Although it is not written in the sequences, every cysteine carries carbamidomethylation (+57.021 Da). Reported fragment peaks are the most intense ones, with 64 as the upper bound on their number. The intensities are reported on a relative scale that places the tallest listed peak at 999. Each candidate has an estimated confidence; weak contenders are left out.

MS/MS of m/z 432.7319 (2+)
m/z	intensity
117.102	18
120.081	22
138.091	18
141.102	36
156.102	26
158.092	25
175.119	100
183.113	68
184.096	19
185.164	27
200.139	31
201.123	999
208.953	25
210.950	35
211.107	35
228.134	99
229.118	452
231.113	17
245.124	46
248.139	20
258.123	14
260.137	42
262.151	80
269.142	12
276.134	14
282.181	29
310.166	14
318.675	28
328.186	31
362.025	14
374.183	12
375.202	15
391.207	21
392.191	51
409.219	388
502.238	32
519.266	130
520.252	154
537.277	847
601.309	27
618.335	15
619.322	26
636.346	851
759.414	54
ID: N(deam)LVQFSR
Probability: 0.99
Modifications: deamidation on N1; Molecular formula: C38H61N11O12; Bond coverage: 5 of 6; Protein's organism: Homo sapiens; Precursor neutral mass: 863.449 Da; Order not fixed by the main ion series: N1-L2
Ion assignments: a(2) (201.123), y(5) (636.346), y(4) (537.277), b(2) (229.118), y(3) (409.219), y(4)-NH3 (520.252), y(4)-H2O (519.266), y(1) (175.119), int(VQ) (228.134), y(2) (262.151), y(3)-NH3 (392.191), y(2)-NH3 (245.124), y(4)-H2O 2+ (260.137), b(2)-H2O (211.107), int(VQ-CO) (200.139), b(3) (328.186), y(5) 2+ (318.675), y(5)-NH3 (619.322), y(1)-NH3 (158.092), imm(F) (120.081), y(3)-H2O (391.207), int(QF-CO) (248.139), int(VQF) (375.202), y(5)-H2O (618.335), int(QF) (276.134), y(5)-NH3 2+ (310.166), y(4) 2+ (269.142)

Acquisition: Biological source: Homo sapiens. Peptides were generated by digestion with trypsin. Fragmented using HCD.